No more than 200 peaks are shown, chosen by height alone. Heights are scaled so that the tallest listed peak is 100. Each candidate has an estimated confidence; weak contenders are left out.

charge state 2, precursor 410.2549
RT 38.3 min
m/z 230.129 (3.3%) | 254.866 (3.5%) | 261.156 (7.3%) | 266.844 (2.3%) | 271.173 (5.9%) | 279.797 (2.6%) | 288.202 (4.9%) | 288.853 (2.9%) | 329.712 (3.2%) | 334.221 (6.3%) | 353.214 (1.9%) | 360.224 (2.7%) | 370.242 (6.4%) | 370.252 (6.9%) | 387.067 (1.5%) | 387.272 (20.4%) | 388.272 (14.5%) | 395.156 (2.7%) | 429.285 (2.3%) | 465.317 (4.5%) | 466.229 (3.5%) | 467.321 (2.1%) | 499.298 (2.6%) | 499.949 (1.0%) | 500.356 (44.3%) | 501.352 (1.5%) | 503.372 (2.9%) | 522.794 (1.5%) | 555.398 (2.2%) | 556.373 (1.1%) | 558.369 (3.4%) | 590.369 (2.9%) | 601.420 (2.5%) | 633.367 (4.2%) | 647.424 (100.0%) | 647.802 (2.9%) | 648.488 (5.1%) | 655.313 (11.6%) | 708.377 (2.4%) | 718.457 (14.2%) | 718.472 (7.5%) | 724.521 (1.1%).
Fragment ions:
| m/z | ion |
|---|---|
| 271.173 | y2-NH3 |
| 288.202 | y2 |
| 370.242 | y3-NH3 |
| 387.272 | y3 |
| 500.356 | y4 |
| 647.424 | y5 |
| 718.457 | y6 |
Candidates, best first:
1. TAFLVLR: 99%
Modifications: none
Calculated monoisotopic mass: 818.5014 Da
Share of listed intensity explained: 60%
Bond coverage: 5 of 6
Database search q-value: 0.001
Source protein: L-methionine gamma-lyase (CCNA_03271, A0A0H3CCV9)
Specificity: one end was not made by the enzyme
Residues whose order the peaks leave open: L6-R7

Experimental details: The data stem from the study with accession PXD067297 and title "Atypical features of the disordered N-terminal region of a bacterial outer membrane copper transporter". Species of origin: Caulobacter vibrioides NA1000. Sample details: strain: NA1000; medium: PYE. The enzyme used for digestion was trypsin. Note that the instrument was timsTOF Pro.